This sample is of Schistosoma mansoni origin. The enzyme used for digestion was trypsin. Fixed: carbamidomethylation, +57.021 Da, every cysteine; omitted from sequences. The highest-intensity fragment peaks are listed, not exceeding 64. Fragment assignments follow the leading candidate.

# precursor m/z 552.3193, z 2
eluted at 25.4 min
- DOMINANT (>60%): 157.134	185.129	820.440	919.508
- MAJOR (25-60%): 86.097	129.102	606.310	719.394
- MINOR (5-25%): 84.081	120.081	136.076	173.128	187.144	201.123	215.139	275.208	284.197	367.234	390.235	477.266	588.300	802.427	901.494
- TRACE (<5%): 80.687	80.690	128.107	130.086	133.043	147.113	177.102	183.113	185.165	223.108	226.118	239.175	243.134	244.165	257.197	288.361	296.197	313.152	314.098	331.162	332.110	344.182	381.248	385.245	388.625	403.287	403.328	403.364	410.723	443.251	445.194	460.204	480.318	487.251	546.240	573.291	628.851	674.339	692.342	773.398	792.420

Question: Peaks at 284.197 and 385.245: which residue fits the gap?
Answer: The gap amounts to 101.048; the matching residue is threonine (T) at residue mass 101.048.

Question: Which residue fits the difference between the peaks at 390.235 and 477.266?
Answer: The gap amounts to 87.031; the matching residue is serine (S) at residue mass 87.032.

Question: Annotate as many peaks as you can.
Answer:
y1	147.11
y2	275.21
y3	390.24
y4	477.27
y5	606.31
y6	719.39
y7	820.44
y7^2	410.72
y8	919.51
b2	185.13
b3	284.20
b4	385.25
y1-H2O	129.10
y1-NH3	130.09
y2-H2O	257.20
y5-H2O	588.30
y7-H2O	802.43
y8-H2O	901.49
b4-H2O	367.23
b5-H2O	480.32
a2	157.13
internal-VT-CO	173.13
internal-VT-H2O	183.11
internal-TI-CO	187.14
internal-VT	201.12
internal-TI	215.14
internal-IE	243.13
internal-SDK-H2O	313.15
internal-ESD-H2O	314.10
internal-SDK	331.16
internal-ESD	332.11
internal-TIE	344.18
internal-VTIE	443.25
internal-IESD	445.19
internal-ESDK	460.20
imm. K-NH3	84.08
imm. L/I	86.10

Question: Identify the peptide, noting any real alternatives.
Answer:
- AIVTIESDKK: 99%